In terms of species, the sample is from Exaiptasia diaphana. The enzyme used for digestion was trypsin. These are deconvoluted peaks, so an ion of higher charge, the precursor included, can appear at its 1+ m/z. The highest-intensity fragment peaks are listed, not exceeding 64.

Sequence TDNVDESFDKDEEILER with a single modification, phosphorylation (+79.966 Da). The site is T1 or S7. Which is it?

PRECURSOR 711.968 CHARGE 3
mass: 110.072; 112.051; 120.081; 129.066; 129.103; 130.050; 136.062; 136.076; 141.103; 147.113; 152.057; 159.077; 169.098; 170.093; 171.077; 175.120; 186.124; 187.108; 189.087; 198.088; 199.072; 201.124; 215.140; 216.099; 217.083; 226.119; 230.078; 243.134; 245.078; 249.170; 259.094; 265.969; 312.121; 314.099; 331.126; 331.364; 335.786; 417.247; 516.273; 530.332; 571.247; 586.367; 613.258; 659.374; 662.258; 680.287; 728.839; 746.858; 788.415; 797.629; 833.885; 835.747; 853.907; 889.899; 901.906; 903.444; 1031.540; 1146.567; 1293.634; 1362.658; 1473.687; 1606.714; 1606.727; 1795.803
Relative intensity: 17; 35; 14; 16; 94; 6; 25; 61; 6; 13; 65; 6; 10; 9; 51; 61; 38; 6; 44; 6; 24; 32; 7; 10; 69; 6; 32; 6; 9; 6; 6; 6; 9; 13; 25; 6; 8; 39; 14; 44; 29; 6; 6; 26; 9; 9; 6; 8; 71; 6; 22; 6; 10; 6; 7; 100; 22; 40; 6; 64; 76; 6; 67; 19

Checked against b_2 at 217.083 and b_3 at 331.126: S7 fits, no fit for T1. The modification sits at S7, so the peptide is TDNVDES[Phospho]FDKDEEILER.

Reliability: very high
Annotation:
  120.081 F immonium
  175.120 y_1
  189.087 a_2
  199.072 b_2-H2O
  215.140 int. EI-CO
  217.083 b_2
  230.078 int. DN
  243.134 int. EI
  245.078 int. DE
  259.094 int. EE
  314.099 b_3-NH3
  331.126 b_3
  417.247 y_3
  516.273 y_8(2+)
  530.332 y_4
  659.374 y_5
  788.415 y_6
  903.444 y_7
  1031.540 y_8
  1146.567 y_9
  1293.634 y_10
  1362.658 y_11-H3PO4
  1606.727 y_13-H3PO4